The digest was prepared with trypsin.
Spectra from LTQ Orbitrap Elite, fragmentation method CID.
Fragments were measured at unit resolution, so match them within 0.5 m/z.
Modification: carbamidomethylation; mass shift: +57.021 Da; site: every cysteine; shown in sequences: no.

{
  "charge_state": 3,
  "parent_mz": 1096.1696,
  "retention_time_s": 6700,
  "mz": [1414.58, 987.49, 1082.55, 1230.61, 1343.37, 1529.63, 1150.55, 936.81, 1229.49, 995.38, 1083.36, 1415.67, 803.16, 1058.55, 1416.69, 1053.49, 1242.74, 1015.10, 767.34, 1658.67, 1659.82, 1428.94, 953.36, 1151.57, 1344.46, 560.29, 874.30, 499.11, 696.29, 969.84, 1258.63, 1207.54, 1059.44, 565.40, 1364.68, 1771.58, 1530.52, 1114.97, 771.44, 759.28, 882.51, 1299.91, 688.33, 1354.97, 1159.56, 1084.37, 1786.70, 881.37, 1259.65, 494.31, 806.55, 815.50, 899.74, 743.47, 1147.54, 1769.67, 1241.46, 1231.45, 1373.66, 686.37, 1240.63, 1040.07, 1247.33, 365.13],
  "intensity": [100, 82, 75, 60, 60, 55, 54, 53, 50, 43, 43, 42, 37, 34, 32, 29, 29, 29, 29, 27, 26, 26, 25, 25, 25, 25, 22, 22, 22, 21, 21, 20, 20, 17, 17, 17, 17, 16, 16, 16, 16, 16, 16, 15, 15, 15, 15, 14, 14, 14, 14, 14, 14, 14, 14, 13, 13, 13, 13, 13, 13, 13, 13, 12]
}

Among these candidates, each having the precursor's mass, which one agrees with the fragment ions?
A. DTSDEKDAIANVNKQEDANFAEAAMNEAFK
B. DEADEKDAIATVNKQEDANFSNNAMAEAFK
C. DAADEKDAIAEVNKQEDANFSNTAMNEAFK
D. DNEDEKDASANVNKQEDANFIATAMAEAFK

The answer is B. Matching the b and y ions to the spectrum gives 6 for A, 31 for B, 5 for C and 9 for D.

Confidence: 99%
Peak labels:
| m/z | ion |
|---|---|
| 365.13 | y(3) |
| 565.40 | y(5) |
| 696.29 | y(6) |
| 767.34 | y(7) |
| 881.37 | y(8) |
| 995.38 | y(9) |
| 1082.55 | y(10) |
| 1229.49 | y(11) |
| 1414.58 | y(13) |
| 1529.63 | y(14) |
| 1658.67 | y(15) |
| 1786.70 | y(16) |
| 1114.97 | y(20) 2+ |
| 1150.55 | y(21) 2+ |
| 1207.54 | y(22) 2+ |
| 1242.74 | y(23) 2+ |
| 1299.91 | y(24) 2+ |
| 1428.94 | y(26) 2+ |
| 560.29 | b(5) |
| 688.33 | b(6) |
| 803.16 | b(7) |
| 874.30 | b(8) |
| 987.49 | b(9) |
| 1058.55 | b(10) |
| 1159.56 | b(11) |
| 1258.63 | b(12) |
| 936.81 | b(17) 2+ |
| 1769.67 | y(16)-NH3 |
| 1240.63 | b(12)-H2O |
| 1241.46 | b(12)-NH3 |
| 494.31 | y(4) or b(9) 2+ |
| 1015.10 | y(18) 2+ or y(28) 3+ |
| 1059.44 | b(10) isotope |
| 1083.36 | y(10) isotope |
| 1259.65 | b(12) isotope |
| 1415.67 | y(13) isotope |
| 1530.52 | y(14) isotope |
| 1659.82 | y(15) isotope |